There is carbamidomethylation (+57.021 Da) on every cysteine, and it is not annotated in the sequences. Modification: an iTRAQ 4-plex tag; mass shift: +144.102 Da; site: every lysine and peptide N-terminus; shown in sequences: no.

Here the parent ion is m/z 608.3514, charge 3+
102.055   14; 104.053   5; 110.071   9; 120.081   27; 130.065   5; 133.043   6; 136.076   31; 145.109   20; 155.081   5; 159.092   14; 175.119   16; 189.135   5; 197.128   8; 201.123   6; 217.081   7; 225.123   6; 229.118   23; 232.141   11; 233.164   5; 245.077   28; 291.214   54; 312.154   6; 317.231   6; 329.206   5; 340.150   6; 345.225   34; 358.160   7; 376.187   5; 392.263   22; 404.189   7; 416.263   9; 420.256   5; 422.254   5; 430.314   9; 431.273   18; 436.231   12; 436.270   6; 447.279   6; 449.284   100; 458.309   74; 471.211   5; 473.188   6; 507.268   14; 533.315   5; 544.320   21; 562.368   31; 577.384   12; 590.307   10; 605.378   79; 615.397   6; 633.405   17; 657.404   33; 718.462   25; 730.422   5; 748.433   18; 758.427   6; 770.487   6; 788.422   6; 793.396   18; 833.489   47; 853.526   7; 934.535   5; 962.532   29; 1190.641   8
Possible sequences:
1. SIIFIDELDAIGTK [0.99]
Precursor mass error: -0.4 ppm
Bonds covered: 13 of 13
Termini: one end was not made by the enzyme
Residues whose order the peaks leave open: none
Peak identities: 102.06 [immonium E], 120.08 [immonium F], 145.11 [whole tag], 201.12 [int. ID-CO], 217.08 [int. DE-CO], 229.12 [int. ID], 232.14 [b1], 245.08 [int. DE], 291.21 [y1], 317.23 [a2], 340.15 [int. IDE-H2O], 345.23 [b2], 358.16 [int. IDE], 376.19 [int. FID], 392.26 [y2], 422.25 [y7-H2O^2], 430.31 [a3], 431.27 [y3-H2O], 449.28 [y3], 458.31 [b3], 473.19 [int. DELD], 562.37 [y4], 577.38 [a4], 605.38 [b4], 615.40 [y5-H2O], 633.41 [y5], 718.46 [b5], 730.42 [y6-H2O], 748.43 [y6], 833.49 [b6], 934.54 [a7], 962.53 [b7], 1190.64 [b9]

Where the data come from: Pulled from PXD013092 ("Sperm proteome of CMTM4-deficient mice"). Source organism: Mus musculus. The peptides come from proteins digested with trypsin. Spectrometer: Q Exactive.